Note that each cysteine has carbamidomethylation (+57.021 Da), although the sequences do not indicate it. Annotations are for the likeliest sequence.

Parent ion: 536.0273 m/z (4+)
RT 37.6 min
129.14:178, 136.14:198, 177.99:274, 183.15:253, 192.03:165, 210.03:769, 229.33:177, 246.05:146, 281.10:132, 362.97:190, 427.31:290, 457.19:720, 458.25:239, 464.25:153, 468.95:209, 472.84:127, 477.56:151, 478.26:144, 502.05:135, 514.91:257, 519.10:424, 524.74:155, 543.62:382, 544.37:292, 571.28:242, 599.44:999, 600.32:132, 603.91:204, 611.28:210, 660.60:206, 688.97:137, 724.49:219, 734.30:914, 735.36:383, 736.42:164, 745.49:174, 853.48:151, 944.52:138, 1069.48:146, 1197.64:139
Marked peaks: y4 = 457.19; y4(2+) = 229.33; y5 = 571.28; y6 = 734.30; y8 = 944.52; y8(2+) = 472.84; b4 = 464.25; b5 = 611.28; b6 = 724.49; b6(2+) = 362.97; b7 = 853.48; b7(2+) = 427.31; b8(2+) = 478.26; b9 = 1069.48; b10 = 1197.64; b10(2+) = 599.44; a1 = 129.14; immonium Y = 136.14; y4 isotope = 458.25; y6 isotope = 735.36
Candidate: RGHLFLQ[Deamidated]TDQPIYNPGQR (95%)
PTMs: deamidation on Q7
Molecular formula: C95H145N29O28
Theoretical neutral mass: 2140.0814 Da
Matched intensity: 56%
Precursor neutral mass: 2140.080 Da
Residues whose order the peaks leave open: R1-L4, P11-I12, P15-R18

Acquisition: The sample originates from Homo sapiens. Experimental condition: material: cerebrospinal fluid. Peptides were generated by digestion with trypsin. Instrument used: Orbitrap Fusion Lumos. Fragmentation used: HCD. Fragments were measured at unit resolution, so match them within 0.5 m/z.